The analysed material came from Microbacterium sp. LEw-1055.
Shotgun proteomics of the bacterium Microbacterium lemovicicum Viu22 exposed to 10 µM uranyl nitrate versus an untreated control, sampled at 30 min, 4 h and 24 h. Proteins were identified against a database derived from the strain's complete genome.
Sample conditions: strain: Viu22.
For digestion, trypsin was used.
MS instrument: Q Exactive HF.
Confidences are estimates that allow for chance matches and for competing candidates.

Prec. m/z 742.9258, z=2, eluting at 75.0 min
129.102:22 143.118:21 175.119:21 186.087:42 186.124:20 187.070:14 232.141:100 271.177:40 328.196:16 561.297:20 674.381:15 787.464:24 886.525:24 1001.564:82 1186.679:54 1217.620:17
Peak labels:
* 175.12 = y1 +R
* 232.14 = y2 +G
* 561.30 = y5 +LTD
* 674.38 = y6 +L
* 787.46 = y7 +L
* 886.53 = y8 +V
* 1001.56 = y9 +D
* 1186.68 = y11 +GK
* 186.09 = b3 +GAG
* 186.12 = internal-GK
Peptide candidates:
* GAGLGKDVLLLTDGR [very strong]
PTMs: none
Theoretical neutral mass: 1483.8358 Da
Error: +0.8 ppm
Intensity explained: 76%
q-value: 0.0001
Observed mass: 1483.837 Da
Order taken from the database: G1-G3, G5-K6, L11-D13